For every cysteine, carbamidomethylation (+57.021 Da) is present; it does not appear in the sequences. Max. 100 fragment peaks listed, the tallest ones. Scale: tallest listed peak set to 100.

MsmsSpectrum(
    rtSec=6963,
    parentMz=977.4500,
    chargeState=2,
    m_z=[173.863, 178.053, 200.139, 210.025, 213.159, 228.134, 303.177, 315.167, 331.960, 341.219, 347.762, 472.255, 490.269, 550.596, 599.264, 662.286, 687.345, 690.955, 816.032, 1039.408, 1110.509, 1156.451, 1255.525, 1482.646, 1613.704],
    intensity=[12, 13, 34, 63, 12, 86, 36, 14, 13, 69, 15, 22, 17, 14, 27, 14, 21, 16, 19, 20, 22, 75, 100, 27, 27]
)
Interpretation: NIIMQVVCESTSSSDQR
Estimated confidence: high
Alternative assignments: nothing close
Modifications: only the fixed ones
Molecular formula: C77H132N24O31S2
Error: -4.0 ppm
Explained intensity: 60%
Measured neutral mass: 1952.885 Da
Order taken from the database: N1-I2, Q5-V6, C8-D15, Q16-R17
What each peak is: a2 200.139, b2 228.134, y2 303.177, b3 341.219, b4 472.255, y10 1156.451, y11 1255.525, y13 1482.646, y14 1613.704

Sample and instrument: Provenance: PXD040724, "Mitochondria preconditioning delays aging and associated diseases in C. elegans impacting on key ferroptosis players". The analysed material came from Caenorhabditis elegans. Protein cleavage by trypsin. Mass spectrometer used: Q Exactive.